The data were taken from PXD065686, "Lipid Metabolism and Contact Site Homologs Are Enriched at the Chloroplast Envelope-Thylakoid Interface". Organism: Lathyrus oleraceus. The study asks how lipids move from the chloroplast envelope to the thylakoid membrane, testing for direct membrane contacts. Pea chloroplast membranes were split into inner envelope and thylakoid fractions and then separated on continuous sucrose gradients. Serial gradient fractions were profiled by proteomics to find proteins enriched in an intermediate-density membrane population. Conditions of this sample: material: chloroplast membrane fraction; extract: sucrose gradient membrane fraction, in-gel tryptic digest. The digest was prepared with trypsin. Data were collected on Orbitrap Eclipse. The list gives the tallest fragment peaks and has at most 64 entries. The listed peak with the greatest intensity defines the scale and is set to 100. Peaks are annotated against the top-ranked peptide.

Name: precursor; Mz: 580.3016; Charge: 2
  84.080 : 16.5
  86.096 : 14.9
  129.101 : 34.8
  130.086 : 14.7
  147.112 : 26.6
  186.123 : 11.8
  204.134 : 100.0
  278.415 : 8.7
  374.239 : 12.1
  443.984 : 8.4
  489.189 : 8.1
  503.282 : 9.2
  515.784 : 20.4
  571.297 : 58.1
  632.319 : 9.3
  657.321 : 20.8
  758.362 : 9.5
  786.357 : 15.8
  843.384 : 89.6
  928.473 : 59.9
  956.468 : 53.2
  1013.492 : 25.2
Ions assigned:
147.112: y(1)
204.134: y(2)
374.239: y(4)
503.282: y(5)
632.319: y(6)
515.784: y(9) 2+
657.321: b(5)
786.357: b(6)
843.384: b(7)
956.468: b(8)
1013.492: b(9)
129.101: y(1)-H2O
130.086: y(1)-NH3
186.123: y(2)-H2O
928.473: a(8)
571.297: prec-H2O 2+
84.080: imm K-NH3
86.096: imm L/I
Interpretation: EREIEEGIGK, 99%
Modifications: none
Theoretical neutral mass: 1158.5881 Da
Mass error: +0.5 ppm
Bonds covered: 7 of 9
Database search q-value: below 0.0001
Protein match: Large ribosomal subunit protein uL29c (KIW84_071468, A0A9D4ZW27)
Position in protein: 116-125
Species: Pisum sativum
Neutral mass: 1158.589 Da
Residues whose order the peaks leave open: R2-I4